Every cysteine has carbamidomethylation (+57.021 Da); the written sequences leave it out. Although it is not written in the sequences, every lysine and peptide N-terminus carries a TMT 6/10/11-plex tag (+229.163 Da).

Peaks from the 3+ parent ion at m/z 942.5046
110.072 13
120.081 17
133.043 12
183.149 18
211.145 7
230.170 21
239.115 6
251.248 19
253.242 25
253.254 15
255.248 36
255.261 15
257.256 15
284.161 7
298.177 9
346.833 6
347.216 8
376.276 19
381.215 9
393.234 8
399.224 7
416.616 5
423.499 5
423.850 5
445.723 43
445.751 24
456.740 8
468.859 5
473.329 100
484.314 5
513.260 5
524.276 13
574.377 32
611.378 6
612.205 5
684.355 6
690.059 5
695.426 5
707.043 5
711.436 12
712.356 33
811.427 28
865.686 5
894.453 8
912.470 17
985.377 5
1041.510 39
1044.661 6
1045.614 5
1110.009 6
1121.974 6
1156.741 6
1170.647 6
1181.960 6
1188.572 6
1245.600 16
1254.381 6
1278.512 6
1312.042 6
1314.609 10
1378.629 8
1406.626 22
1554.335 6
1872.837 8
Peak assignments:
110.07 Imm-H
120.08 Imm-F
133.04 Imm-C(cam)
183.15 internal PI-CO
211.15 internal PI
230.17 tag ion
239.12 internal HT
298.18 internal PIS
347.22 y4-H2O^2
376.28 y1
393.23 b1
399.22 internal PIST
473.33 y2
524.28 b2
574.38 y3
611.38 internal PISTLV
684.36 a4
711.44 y4
712.36 b4
811.43 b5
894.45 b6-H2O
912.47 b6
1041.51 b7
1188.57 b8
1245.60 b9
Proposed sequence: YMSTVTEFGCVPISTLVHTPK (confidence 0.99)
PTMs: only the fixed ones; Calculated monoisotopic mass: 2824.4909 Da; Explained intensity: 54%; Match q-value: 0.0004; Neutral mass: 2824.492 Da; Order taken from the database: S3-T4, C10-V17

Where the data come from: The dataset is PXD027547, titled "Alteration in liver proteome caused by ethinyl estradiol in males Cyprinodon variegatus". Source organism: Cyprinodon variegatus. Sample conditions: run type: fraction series; material: liver; sex: male; TMT mix: 5 ethinyl estradiol 100 ng/L pools and 5 solvent control (DMSO) pools; time: 7 days exposure. Proteins were subjected to digestion with trypsin. Spectra from LTQ Orbitrap Elite.